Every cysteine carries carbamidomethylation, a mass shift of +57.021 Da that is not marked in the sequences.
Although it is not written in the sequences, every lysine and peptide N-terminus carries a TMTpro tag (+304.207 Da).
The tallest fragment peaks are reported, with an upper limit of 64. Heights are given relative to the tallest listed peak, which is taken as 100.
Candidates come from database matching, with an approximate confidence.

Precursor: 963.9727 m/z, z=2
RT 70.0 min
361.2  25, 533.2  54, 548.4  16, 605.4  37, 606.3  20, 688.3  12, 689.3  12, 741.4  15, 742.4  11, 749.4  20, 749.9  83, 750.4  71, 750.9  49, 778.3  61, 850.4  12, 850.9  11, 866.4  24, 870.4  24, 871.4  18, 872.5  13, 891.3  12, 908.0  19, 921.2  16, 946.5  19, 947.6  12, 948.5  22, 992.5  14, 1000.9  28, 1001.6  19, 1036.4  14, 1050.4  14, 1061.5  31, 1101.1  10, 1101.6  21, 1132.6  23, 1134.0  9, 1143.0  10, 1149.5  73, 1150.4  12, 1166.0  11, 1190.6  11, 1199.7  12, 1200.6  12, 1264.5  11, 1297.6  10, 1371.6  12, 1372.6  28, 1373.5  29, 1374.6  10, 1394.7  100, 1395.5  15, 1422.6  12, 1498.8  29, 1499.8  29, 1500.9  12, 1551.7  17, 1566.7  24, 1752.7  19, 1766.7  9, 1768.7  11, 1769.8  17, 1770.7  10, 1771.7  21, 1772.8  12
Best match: AESADLGIAFDGDADR - 0.99
PTMs: only the fixed ones
Molecular formula: C75[13C]7H128N20[15N]2O31
Monoisotopic mass: 1925.9291 Da
Mass error: +0.9 ppm
Protein's organism: Streptomyces formicae
Residues whose order the peaks leave open: S3-A4, F10-D11, G12-D13, A14-D15
Fragment matches: 361.2: y3; 533.2: y5; 750.4: a5; 778.3: b5; 866.4: y8; 891.3: b6; 948.5: b7; 1036.4: y10; 1061.5: b8; 1132.6: b9; 1149.5: y11; 1150.4: y11 isotope; 1264.5: y12; 1394.7: b11; 1422.6: y14; 1551.7: y15; 1566.7: b13; 1752.7: b15

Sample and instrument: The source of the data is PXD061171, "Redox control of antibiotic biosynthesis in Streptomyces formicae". The sample was prepared from Streptomyces formicae. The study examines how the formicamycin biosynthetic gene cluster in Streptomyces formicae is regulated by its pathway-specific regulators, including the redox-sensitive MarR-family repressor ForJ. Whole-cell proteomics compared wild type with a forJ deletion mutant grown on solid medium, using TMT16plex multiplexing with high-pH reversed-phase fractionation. Experimental condition: material: whole-cell biomass; medium: SFM agar; time: 5 days growth. Peptides were generated by digestion with trypsin. Peptides were fragmented with CID and the spectra were recorded on Orbitrap Eclipse. Fragments were measured at unit resolution, so match them within 0.5 m/z.